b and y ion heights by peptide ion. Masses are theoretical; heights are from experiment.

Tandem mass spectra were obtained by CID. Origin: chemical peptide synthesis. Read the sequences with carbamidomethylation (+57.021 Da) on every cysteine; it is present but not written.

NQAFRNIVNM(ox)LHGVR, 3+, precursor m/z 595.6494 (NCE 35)
175.119 6 = y1,
234.638 4 = y4^2,
243.109 10 = b2,
274.187 4 = y2,
314.146 7 = b3,
331.209 17 = y3,
364.697 5 = y6^2,
366.183 4 = b6^2,
421.719 15 = y7^2,
422.725 15 = b7^2,
461.214 7 = b4,
468.268 25 = y4,
471.253 10 = y8^2,
472.259 6 = b8^2,
529.281 17 = b9^2,
581.352 17 = y5,
584.816 20 = y10^2,
602.798 6 = b10^2,
617.315 7 = b5,
659.340 4 = b11^2,
662.867 10 = y11^2,
728.387 23 = y6,
731.358 12 = b6,
736.401 32 = y12^2,
756.380 6 = b13^2,
771.920 100 = y13^2,
805.915 11 = b14^2,
835.949 2 = y14^2,
842.430 32 = y7,
844.442 15 = b7,
941.499 5 = y8,
943.511 8 = b8,
1057.554 2 = b9,
1317.673 2 = b11

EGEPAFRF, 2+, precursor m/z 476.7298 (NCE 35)
166.086 19 = y1,
187.071 2 = b2,
270.650 6 = y4^2,
316.114 23 = b3,
319.176 100 = y5^2,
322.187 56 = y2,
383.698 6 = y6^2,
394.190 16 = b7^2,
412.208 2 = y7^2,
413.167 3 = b4,
469.256 31 = y3,
540.293 9 = y4,
631.272 4 = b6,
637.346 66 = y5,
787.373 11 = b7

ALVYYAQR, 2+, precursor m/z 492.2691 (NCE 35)
175.119 4 = y1,
185.128 28 = b2,
284.197 29 = b3,
303.178 8 = y2,
374.215 17 = y3,
400.208 50 = y6^2,
447.260 16 = b4,
456.751 4 = y7^2,
537.278 40 = y4,
610.324 11 = b5,
681.361 8 = b6,
700.341 100 = y5,
799.410 66 = y6,
809.419 7 = b7

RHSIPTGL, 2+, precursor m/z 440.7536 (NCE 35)
189.123 4 = y2,
290.171 2 = y3,
294.167 6 = b2,
296.172 1 = b5^2,
346.696 9 = b6^2,
375.206 13 = b7^2,
381.199 3 = b3,
387.224 81 = y4,
494.283 100 = b4,
500.308 3 = y5,
591.336 2 = b5,
692.384 9 = b6,
749.405 4 = b7

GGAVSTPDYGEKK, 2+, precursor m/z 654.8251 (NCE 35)
275.208 7 = y2,
285.156 13 = b4,
372.188 5 = b5,
418.711 5 = y7^2,
461.272 5 = y4,
469.235 1 = y8^2,
473.235 11 = b6,
512.751 15 = y9^2,
562.285 22 = y10^2,
597.804 9 = y11^2,
624.335 51 = y5,
626.314 6 = y12^2,
685.315 11 = b8,
739.362 3 = y6,
836.415 100 = y7,
848.378 1 = b9,
937.463 38 = y8,
1024.495 86 = y9,
1034.443 6 = b11,
1123.563 4 = y10,
1162.537 4 = b12

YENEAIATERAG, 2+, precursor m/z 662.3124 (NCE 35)
293.113 10 = b2,
302.656 2 = y6^2,
303.178 7 = y3,
359.198 1 = y7^2,
407.156 5 = b3,
432.220 15 = y4,
459.238 3 = y9^2,
516.259 4 = y10^2,
533.268 40 = y5,
536.199 13 = b4,
580.781 13 = y11^2,
589.278 31 = b10^2,
604.305 100 = y6,
607.236 25 = b5,
624.796 44 = b11^2,
717.389 35 = y7,
720.320 30 = b6,
788.426 22 = y8,
791.357 13 = b7,
892.405 7 = b8,
917.469 8 = y9,
1021.447 4 = b9,
1031.512 22 = y10,
1177.548 2 = b10

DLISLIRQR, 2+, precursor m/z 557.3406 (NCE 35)
175.119 2 = y1,
229.118 7 = b2,
286.685 1 = y4^2,
303.178 3 = y2,
342.202 2 = b3,
343.227 2 = y5^2,
386.743 4 = y6^2,
429.234 2 = b4,
443.285 6 = y7^2,
459.279 2 = y3,
499.827 100 = y8^2,
542.318 2 = b5,
572.363 2 = y4,
685.447 1 = y5,
772.479 5 = y6,
811.504 3 = b7,
939.562 5 = b8

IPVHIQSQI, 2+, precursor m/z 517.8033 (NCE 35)
211.144 3 = b2,
260.160 10 = y2,
310.213 3 = b3,
344.711 4 = b6^2,
347.193 25 = y3,
388.227 9 = b7^2,
412.735 2 = y7^2,
447.271 14 = b4,
452.256 100 = b8^2,
461.261 57 = y8^2,
475.251 14 = y4,
560.355 21 = b5,
588.335 5 = y5,
688.414 68 = b6,
725.394 6 = y6,
775.446 18 = b7,
824.462 6 = y7,
903.505 44 = b8,
921.515 12 = y8

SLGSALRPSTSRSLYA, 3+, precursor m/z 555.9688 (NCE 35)
201.123 4 = b2,
569.304 2 = y10^2,
625.846 9 = y11^2,
661.365 8 = y12^2,
704.881 6 = y13^2,
707.394 3 = b14^2,
733.392 100 = y14^2,
788.926 3 = b15^2